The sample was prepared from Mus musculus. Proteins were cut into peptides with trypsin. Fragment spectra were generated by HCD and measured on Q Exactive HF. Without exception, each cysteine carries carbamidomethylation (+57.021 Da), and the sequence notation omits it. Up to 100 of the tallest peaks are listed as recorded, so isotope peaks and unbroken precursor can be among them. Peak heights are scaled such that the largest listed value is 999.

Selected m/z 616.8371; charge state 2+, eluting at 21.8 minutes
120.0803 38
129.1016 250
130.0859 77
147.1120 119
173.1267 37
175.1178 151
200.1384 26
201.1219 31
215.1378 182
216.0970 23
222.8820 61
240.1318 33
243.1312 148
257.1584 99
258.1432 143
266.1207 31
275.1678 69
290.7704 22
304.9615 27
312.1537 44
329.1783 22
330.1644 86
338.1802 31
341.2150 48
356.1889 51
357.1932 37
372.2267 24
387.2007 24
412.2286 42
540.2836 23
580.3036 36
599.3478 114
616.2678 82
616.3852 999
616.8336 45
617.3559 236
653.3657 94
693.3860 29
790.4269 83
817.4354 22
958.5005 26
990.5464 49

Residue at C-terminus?
Lysine, K.

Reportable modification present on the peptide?
No modifications to list.

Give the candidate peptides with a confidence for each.
LESLHLQHQK
Match probability: 0.99

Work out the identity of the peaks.
129.1016 is y1-H2O | 130.0859 is y1-NH3 | 147.1120 is y1 | 173.1267 is int. SL-CO | 201.1219 is int. SL | 215.1378 is a2 | 243.1312 is b2 | 257.1584 is y2-H2O | 258.1432 is y2-NH3 | 266.1207 is int. QH | 275.1678 is y2 | 312.1537 is b3-H2O | 330.1644 is b3 | 338.1802 is int. SLH | 387.2007 is y6-NH3++ | 412.2286 is y3 | 540.2836 is y4 | 580.3036 is b5 | 616.8336 is precursor++ | 653.3657 is y5 | 693.3860 is b6 | 790.4269 is y6 | 958.5005 is b8 | 990.5464 is y8